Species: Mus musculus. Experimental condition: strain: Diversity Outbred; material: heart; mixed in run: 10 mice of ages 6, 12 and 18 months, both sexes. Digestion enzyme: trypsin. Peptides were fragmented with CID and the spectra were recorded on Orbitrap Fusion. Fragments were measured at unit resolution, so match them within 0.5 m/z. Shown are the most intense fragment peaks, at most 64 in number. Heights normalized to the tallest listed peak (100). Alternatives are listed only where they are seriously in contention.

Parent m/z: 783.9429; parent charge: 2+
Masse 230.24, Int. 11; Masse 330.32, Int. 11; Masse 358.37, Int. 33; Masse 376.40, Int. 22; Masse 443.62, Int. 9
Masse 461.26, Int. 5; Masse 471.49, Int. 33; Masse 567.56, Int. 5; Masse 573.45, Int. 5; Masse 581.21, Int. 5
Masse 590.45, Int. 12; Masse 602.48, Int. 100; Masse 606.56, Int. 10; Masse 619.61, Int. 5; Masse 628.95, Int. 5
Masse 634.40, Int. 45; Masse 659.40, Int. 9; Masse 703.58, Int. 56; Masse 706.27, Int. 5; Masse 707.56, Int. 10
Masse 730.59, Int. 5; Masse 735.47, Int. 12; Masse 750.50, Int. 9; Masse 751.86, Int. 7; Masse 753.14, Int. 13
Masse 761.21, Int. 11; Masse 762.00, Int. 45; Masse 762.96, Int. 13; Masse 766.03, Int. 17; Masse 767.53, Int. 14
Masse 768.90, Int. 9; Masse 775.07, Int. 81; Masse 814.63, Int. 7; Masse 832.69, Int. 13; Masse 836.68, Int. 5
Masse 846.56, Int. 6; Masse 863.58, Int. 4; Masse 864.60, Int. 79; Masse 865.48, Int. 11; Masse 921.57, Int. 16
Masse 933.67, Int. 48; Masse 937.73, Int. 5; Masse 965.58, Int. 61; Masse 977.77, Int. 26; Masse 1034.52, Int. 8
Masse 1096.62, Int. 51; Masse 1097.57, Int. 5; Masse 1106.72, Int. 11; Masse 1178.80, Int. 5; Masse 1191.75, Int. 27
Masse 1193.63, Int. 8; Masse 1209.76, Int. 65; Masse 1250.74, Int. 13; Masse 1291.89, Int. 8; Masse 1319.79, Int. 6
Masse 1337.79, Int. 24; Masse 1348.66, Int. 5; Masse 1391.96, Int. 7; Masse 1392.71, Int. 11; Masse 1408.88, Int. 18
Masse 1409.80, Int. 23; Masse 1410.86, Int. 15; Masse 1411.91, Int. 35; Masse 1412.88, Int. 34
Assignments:
| m/z | ion |
|---|---|
| 330.32 | a1 |
| 358.37 | b1 |
| 376.40 | y1 |
| 471.49 | b2 |
| 602.48 | y3 |
| 606.56 | a3 |
| 634.40 | b3 |
| 703.58 | y4 |
| 707.56 | a4 |
| 735.47 | b4 |
| 775.07 | precursor-H2O++ |
| 814.63 | y5-H2O |
| 832.69 | y5 |
| 836.68 | a5 |
| 846.56 | b5-H2O |
| 864.60 | b5 |
| 865.48 | b5 isotope |
| 933.67 | y6 |
| 937.73 | a6 |
| 965.58 | b6 |
| 1096.62 | y7 |
| 1097.57 | y7 isotope |
| 1191.75 | b8 |
| 1209.76 | y8 |
Plausible peptides: {"[TMT6plex]-QLYTETPEK[TMT6plex]": "near certain"}
PTMs: a TMT 6/10/11-plex tag on the N-terminus and a TMT 6/10/11-plex tag on K9
Molecular formula: C65[13C]8H117N13[15N]2O22
Theoretical neutral mass: 1565.8707 Da
Error: +0.4 ppm
Explained intensity: 62%
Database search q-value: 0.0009
Neutral mass: 1565.871 Da
Termini: one end was not made by the enzyme
Order taken from the database: P7-E8